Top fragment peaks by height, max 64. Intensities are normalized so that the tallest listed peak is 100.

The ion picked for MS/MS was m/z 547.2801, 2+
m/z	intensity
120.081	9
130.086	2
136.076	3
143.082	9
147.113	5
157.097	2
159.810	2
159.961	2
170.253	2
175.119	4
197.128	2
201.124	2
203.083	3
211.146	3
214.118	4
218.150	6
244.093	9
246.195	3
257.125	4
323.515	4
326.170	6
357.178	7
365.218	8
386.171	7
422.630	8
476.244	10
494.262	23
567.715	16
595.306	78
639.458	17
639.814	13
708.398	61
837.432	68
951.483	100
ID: [Carbamyl]-VNEAFETLK
Confidence in the match: leaning
Peak identities: 951.48 (y8) | 837.43 (y7) | 708.40 (y6) | 476.24 (y8++) | 120.08 (immonium F) | 143.08 (b1) | 244.09 (int. NE) | 386.17 (b3) | 147.11 (y1) | 257.13 (b2) | 130.09 (y1-NH3)

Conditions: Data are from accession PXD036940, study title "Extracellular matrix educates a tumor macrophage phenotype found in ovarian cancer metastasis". The sample was taken from Homo sapiens. Sample conditions: clinical group: ovarian cancer metastasis; extract: ECM enrichment, urea solubilization, trypsin digest. Protease used: trypsin. What were the spectra measured on? Q Exactive.